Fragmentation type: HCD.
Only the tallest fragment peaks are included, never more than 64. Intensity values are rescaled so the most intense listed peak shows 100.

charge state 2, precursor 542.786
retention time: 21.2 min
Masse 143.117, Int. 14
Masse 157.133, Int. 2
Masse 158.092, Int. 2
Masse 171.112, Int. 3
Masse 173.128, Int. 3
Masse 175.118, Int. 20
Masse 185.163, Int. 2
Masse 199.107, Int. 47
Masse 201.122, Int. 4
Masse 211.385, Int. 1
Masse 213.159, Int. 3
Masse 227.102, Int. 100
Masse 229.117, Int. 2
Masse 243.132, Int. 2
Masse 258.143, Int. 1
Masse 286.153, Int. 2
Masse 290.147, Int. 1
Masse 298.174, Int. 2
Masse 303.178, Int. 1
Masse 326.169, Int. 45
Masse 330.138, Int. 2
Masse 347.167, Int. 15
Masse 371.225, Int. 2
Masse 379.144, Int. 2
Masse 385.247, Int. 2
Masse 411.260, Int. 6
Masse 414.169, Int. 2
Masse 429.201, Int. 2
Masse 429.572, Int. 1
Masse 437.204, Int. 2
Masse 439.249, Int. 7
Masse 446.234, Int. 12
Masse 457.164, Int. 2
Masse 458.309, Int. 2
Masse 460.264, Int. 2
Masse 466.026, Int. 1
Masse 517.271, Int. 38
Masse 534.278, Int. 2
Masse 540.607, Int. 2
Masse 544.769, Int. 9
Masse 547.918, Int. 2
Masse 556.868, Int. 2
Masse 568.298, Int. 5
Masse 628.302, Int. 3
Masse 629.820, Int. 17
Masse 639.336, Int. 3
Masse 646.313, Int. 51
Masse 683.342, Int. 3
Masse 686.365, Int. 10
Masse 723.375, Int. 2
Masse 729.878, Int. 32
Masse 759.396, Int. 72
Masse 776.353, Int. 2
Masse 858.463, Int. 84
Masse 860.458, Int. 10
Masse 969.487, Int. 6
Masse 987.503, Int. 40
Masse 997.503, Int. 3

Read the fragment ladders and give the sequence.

The precursor at m/z 542.786 with charge 2+ has a neutral mass of 1083.557 Da.

y ladder from the C-terminus, baseline water + proton = 19.018:
y1 175.118: +156.100 = R
y2 290.147: +115.029 = D
y3 347.167: +57.020 = G
y4 446.234: +99.067 = V
y5 517.271: +71.037 = A
y6 646.313: +129.042 = E
y7 759.396: +113.083 = L/I
y8 858.463: +99.067 = V
y9 987.503: +129.040 = E
Last y -> MH+ (whole peptide): 97.06 = P

With a proton (1.007) as the starting point, the b ladder from the N-terminus reads:
b2 227.102: +226.095 = maybe E + P; order not shown
b3 326.169: +99.067 = V
b4 439.249: +113.080 = L/I
b5 568.298: +129.049 = E
b6 639.336: +71.038 = A

The peptide comes out as PEVLEAVGDR, calculated mass 1083.556 Da. The steps do not tell L from I, so the letters chosen there are not shown by the ladders.

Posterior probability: 0.99
Peak labels:
* 143.117 = int(AV-CO)
* 158.092 = y1-NH3
* 171.112 = int(AV)
* 175.118 = y1
* 185.163 = int(VL-CO)
* 199.107 = a2
* 201.122 = int(EV-CO)
* 213.159 = int(VL)
* 227.102 = b2
* 229.117 = int(EV)
* 243.132 = int(LE)
* 290.147 = y2
* 298.174 = a3
* 326.169 = b3
* 330.138 = y3-NH3
* 347.167 = y3
* 411.260 = a4
* 439.249 = b4
* 446.234 = y4
* 517.271 = y5
* 568.298 = b5
* 628.302 = y6-H2O
* 639.336 = b6
* 646.313 = y6
* 759.396 = y7
* 858.463 = y8
* 969.487 = y9-H2O
* 987.503 = y9